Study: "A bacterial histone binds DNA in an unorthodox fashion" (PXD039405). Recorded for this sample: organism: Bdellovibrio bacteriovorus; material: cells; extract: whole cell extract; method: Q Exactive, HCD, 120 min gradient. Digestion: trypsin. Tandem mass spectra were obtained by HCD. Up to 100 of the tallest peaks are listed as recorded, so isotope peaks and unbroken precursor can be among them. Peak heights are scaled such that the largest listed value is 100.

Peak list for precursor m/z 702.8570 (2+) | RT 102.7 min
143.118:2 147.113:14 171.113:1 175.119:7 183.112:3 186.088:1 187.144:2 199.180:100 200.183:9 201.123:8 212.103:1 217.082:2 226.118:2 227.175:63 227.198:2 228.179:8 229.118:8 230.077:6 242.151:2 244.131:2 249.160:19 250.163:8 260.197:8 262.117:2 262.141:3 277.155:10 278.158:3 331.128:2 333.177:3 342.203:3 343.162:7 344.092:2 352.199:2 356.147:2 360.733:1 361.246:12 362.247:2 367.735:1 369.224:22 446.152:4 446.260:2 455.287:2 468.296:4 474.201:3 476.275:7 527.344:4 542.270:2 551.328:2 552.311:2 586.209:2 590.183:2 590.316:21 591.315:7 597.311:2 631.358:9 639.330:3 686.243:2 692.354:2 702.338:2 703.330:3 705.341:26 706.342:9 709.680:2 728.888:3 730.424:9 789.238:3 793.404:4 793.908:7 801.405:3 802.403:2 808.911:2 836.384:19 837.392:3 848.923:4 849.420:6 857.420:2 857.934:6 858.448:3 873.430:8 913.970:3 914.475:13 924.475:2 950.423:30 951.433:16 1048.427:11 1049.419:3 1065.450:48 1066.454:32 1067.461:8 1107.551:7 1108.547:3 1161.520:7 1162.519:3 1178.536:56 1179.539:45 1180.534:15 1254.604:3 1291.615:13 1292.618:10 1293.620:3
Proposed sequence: ILLDNMDNDTLK (99%)
Chemical formula: C59H101N15O22S
Error: +2.0 ppm
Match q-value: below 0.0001
Taxon: Bdellovibrio bacteriovorus
Fragment annotation: y1 147.113, y2 260.197, y3 361.246, y4 476.275, y5 590.316, y6 705.341, y7 836.384, y8 950.423, y9 1065.450, y10 1178.536, y11 1291.615, b2 227.175, b4 455.287, y9-NH3 1048.427, y10-NH3 1161.520, a2 199.180, int LD-CO 201.123, int DT 217.082, int LD 229.118, int DN 230.077, int LLD 342.203, int LDN 343.162, int DNDT 446.152, int LDNM 474.201, a2 isotope 200.183, b2 isotope 228.179, y3 isotope 362.247, y5 isotope 591.315, y6 isotope 706.342, y7 isotope 837.392, y8 isotope 951.433, y9 isotope 1066.454, y9 2nd isotope 1067.461, y10-NH3 isotope 1162.519, y10 isotope 1179.539, y10 2nd isotope 1180.534, y11 isotope 1292.618, y11 2nd isotope 1293.620